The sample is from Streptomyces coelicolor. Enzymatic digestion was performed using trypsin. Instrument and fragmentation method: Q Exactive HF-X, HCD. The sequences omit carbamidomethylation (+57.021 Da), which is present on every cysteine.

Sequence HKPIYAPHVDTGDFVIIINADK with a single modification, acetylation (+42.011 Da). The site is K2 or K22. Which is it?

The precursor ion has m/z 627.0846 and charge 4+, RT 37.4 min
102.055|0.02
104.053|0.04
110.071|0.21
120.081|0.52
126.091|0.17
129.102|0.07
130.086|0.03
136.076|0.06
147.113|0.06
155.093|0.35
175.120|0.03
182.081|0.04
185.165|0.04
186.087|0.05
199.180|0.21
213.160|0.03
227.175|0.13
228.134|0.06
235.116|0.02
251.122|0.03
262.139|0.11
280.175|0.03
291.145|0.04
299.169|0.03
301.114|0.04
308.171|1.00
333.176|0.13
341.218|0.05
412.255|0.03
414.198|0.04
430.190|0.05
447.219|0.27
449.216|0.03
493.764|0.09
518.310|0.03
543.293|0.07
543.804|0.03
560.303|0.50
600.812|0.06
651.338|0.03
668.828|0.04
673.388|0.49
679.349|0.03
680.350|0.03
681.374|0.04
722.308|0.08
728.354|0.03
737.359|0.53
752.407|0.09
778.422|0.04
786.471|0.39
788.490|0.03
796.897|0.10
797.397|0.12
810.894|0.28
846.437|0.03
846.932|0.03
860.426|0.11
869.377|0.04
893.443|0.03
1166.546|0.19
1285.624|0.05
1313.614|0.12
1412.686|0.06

Supporting ion data: b(2) at 308.171, y(5) at 560.303 and b(13)²⁺ at 737.359. Fit: K2, not K22. Modification site K2, peptide HK[Acetyl]PIYAPHVDTGDFVIIINADK.

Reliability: 0.99
Interpreted peaks:
110.07 → imm(H)
120.08 → imm(F)
126.09 → imm(K(ac)-NH3)
129.10 → y(1)-H2O
130.09 → y(1)-NH3
136.08 → imm(Y)
147.11 → y(1)
185.17 → internal VI-CO
186.09 → internal NA
199.18 → internal II-CO
213.16 → internal VI
227.18 → internal II
228.13 → internal IN
235.12 → internal PH
262.14 → y(2)
280.18 → a(2)
291.15 → b(2)-NH3
299.17 → internal INA
301.11 → internal NAD
308.17 → b(2)
333.18 → y(3)
341.22 → internal IIN
412.26 → internal IINA
414.20 → internal INAD
430.19 → y(4)-NH3
447.22 → y(4)
449.22 → internal PHVD
493.76 → b(8)²⁺
518.31 → b(4)
543.29 → b(9)²⁺
560.30 → y(5)
600.81 → b(10)²⁺
651.34 → b(11)²⁺
673.39 → y(6)
681.37 → b(5)
728.35 → b(13)-H2O²⁺
737.36 → b(13)²⁺
752.41 → b(6)
786.47 → y(7)
810.89 → b(14)²⁺
860.43 → b(15)²⁺